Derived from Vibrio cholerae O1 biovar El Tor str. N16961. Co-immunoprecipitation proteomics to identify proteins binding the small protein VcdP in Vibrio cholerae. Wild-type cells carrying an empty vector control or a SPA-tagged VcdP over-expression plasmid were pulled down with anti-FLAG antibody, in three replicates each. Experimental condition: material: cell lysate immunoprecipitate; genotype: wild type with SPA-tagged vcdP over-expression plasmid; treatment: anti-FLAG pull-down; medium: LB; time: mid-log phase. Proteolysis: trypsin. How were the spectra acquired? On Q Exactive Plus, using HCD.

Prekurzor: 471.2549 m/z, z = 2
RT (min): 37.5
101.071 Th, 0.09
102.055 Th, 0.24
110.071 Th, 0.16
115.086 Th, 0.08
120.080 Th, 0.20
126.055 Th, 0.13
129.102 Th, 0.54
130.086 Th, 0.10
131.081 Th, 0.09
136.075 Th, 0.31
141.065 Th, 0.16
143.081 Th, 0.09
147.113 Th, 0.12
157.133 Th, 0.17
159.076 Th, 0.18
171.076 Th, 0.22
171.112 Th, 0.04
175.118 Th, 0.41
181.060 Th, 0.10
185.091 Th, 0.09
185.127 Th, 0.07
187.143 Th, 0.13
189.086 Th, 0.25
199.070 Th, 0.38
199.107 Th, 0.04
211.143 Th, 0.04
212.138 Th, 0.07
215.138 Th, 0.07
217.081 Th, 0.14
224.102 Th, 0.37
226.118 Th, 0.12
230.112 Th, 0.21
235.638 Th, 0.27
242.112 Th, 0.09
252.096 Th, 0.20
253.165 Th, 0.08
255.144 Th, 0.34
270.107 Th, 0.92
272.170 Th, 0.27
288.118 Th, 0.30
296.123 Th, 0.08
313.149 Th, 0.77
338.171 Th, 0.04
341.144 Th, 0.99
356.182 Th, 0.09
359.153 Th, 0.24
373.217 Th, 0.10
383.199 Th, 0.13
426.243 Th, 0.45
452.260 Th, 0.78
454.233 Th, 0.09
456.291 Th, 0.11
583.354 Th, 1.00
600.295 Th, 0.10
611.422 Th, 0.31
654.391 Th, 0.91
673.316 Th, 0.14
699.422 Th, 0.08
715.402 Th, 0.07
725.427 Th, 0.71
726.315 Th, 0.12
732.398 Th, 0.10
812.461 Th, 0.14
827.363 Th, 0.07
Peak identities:
  583.354 y5+
  341.144 b4-H2O+
  270.107 b3-H2O+
  654.391 y6+
  452.260 y4-H2O+
  725.427 y7+
  175.118 y1+
  199.070 b2-H2O+
  255.144 y2-NH3+
  288.118 b3+
  272.170 y2+
  235.638 y4++
  189.086 a2+
  102.055 a1+
  359.153 b4+
  230.112 internal SAA
  159.076 internal SA
  157.133 internal AL-CO
  141.065 internal SA-H2O
  217.081 b2+
  812.461 y8+
  373.217 y3+
  131.081 internal SA-CO
  143.081 internal AA
  115.086 internal AA-CO
  185.127 internal AL
  211.143 internal LP
  171.112 internal PT-CO
  199.107 internal PT
Peptide call: ESAALPTPR
Probability correct: 99%
Modifications: none
Precursor mass error: -2.7 ppm
Matched intensity: 62%
Bond coverage: 8 of 8
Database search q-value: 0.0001
Protein: ATP-dependent Clp protease ATP-binding subunit ClpX (clpX, Q9KQS7)
Position in protein: 61-69
Neutral mass: 940.495 Da
Residues the ladder does not order: none